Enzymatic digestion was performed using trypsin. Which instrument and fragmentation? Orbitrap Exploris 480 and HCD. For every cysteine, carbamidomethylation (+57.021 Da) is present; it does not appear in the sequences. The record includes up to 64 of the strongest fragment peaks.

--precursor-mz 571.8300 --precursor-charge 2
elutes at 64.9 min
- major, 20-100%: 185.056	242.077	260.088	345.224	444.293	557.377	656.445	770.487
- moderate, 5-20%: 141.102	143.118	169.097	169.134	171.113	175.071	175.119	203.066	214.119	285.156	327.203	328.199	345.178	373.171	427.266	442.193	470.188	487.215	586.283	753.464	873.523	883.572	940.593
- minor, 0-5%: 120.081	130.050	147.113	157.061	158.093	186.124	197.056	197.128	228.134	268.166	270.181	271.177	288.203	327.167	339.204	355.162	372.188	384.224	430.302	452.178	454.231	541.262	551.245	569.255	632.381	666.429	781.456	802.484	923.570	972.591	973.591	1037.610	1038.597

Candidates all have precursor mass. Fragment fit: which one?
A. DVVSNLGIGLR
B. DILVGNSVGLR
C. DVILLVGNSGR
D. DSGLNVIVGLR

Choice D (DSGLNVIVGLR). Totals of matched b and y ions: 3 for A, 4 for B, 1 for C and 14 for D.

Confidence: 0.99
Ion assignments:
internal GL-28: 143.12
y1-17: 158.09
internal GL: 171.11
a2: 175.07
y1: 175.12
b2-18: 185.06
internal NV-28: 186.12
b2: 203.07
internal NV: 214.12
internal LN: 228.13
b3-18: 242.08
b3: 260.09
internal IVG: 270.18
y2-17: 271.18
internal GLN: 285.16
y2: 288.20
internal LNV: 327.20
y3-17: 328.20
a4: 345.18
y3: 345.22
b4-18: 355.16
internal SGLN: 372.19
b4: 373.17
internal GLNV: 384.22
y4-17: 427.27
y4: 444.29
b5-17: 470.19
b5: 487.22
y5: 557.38
b6-17: 569.26
b6: 586.28
y6: 656.45
y7-17: 753.46
y7: 770.49
y8: 883.57
y9-17: 923.57
y9: 940.59